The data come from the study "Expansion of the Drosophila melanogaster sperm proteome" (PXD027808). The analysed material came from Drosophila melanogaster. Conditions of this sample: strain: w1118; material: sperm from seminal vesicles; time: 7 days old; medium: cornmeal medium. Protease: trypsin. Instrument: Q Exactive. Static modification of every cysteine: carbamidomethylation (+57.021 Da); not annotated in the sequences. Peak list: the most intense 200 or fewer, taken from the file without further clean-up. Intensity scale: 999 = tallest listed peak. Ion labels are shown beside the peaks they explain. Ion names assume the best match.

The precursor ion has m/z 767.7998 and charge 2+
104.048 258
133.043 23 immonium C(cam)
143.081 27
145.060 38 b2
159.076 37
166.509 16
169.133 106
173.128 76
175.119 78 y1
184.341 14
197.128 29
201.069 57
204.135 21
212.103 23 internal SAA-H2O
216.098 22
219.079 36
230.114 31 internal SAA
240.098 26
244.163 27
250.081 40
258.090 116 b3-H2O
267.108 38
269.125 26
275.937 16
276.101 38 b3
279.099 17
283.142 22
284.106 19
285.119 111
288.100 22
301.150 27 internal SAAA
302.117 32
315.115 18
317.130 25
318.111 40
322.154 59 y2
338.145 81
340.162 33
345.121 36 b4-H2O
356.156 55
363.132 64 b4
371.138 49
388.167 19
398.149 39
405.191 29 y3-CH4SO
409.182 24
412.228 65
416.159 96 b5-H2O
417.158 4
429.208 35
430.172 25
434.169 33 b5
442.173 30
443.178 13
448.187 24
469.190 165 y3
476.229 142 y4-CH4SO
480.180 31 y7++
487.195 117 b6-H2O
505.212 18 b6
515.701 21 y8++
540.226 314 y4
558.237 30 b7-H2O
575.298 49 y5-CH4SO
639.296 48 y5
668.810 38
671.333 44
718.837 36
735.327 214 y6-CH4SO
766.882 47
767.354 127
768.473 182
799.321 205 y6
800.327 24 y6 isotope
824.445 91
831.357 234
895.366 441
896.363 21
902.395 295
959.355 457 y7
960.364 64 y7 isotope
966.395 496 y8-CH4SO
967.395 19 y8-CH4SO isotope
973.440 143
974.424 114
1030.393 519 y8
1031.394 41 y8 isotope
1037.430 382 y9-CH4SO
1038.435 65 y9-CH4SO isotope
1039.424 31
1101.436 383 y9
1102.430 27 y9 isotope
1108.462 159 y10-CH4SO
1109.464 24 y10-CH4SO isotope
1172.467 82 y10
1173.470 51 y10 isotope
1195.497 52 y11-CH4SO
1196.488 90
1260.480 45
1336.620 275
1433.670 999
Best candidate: GSMSAAACCVAM[Oxidation]M[Oxidation]R
Confidence: very high, 99%
Not ruled out: none
Precursor mass error: -1.0 ppm | Explained intensity: 50% | From protein: Cytosol aminopeptidase (S-Lap7, Q500X4) | Location: 308-321 | Stretches of unproven order: G1-S2